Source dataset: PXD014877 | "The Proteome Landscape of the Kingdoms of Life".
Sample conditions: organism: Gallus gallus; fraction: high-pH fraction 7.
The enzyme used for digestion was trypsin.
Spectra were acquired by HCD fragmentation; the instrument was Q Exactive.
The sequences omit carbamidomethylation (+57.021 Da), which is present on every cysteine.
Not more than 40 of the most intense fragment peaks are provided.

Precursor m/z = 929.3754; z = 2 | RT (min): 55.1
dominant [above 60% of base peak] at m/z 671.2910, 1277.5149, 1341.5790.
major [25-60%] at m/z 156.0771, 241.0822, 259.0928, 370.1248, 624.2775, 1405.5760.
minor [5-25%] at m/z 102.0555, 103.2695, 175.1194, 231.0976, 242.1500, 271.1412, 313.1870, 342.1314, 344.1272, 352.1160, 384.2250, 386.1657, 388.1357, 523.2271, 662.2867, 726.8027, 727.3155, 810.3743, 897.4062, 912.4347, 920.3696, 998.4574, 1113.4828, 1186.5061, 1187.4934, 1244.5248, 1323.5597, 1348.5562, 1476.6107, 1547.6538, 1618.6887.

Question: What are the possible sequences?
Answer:
1) EEEEPMDTSSVTHTEH [almost certain, 99%]

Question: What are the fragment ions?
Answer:
156.0771	y1
386.1657	y3
523.2271	y4
624.2775	y5
810.3743	y7
897.4062	y8
998.4574	y9
1113.4828	y10
1244.5248	y11
1341.5790	y12
671.2910	y12^2
259.0928	b2
388.1357	b3
1323.5597	y12-H2O
662.2867	y12-H2O^2
726.8027	y13-H2O^2
241.0822	b2-H2O
370.1248	b3-H2O
102.0555	a1
231.0976	a2
920.3696	p-H2O^2
344.1272	int PMD